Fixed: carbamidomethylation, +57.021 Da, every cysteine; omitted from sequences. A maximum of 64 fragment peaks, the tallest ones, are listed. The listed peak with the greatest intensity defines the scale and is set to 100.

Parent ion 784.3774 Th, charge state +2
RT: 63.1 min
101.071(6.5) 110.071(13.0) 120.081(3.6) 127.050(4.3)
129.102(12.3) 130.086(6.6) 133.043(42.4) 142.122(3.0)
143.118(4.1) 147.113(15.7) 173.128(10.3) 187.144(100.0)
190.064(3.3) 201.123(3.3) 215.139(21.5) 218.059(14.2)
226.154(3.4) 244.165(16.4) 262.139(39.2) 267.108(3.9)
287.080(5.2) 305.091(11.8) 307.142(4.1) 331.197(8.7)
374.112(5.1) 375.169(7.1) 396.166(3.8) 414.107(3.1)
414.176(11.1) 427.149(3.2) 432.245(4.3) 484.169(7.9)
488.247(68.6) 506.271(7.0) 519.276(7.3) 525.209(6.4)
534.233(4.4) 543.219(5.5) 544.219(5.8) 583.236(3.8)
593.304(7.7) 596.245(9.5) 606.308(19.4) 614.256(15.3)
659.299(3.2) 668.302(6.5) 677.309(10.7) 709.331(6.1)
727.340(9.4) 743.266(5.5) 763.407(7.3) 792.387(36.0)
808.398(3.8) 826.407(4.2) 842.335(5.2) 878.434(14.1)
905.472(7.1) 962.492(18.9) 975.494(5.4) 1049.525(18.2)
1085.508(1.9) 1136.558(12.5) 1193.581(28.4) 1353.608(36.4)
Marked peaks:
mz,ion
147.113,y1 +K
244.165,y2 +P
331.197,y3 +S
432.245,y4 +T
519.276,y5 +S
606.308,y6 +S
792.387,y7 +W
905.472,y8 +I
962.492,y9 +G
1049.525,y10 +S
1136.558,y11 +S
1193.581,y12 +G
1353.608,y13 +C
677.309,y13^2
215.139,b2 +TI
375.169,b3 +C
129.102,y1-H2O
130.086,y1-NH3
226.154,y2-H2O
668.302,y13-H2O^2
414.176,b4-H2O
187.144,a2
190.064,int(CG-CO)
218.059,int(CG)
287.080,int(CGS-H2O)
305.091,int(CGS)
133.043,imm C(cam)
Leading candidate: TICGSSGIWSSTSPK (prob. 0.99)
Elemental formula: C66H106N18O24S
Precursor error: +3.5 ppm
Matched intensity: 60%
Bonds covered: 13 of 14
Source protein: Selectin L (SELL, F7E0Z9)
Precursor neutral mass: 1566.740 Da
Order not fixed by the main ion series: T1-I2

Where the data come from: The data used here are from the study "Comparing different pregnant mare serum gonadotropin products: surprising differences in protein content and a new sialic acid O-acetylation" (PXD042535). The sample derives from Equus caballus. The sample: material: pregnant mare serum gonadotropin product; product: company D. The proteins had been digested by trypsin. The experiment used Q Exactive as its mass spectrometer.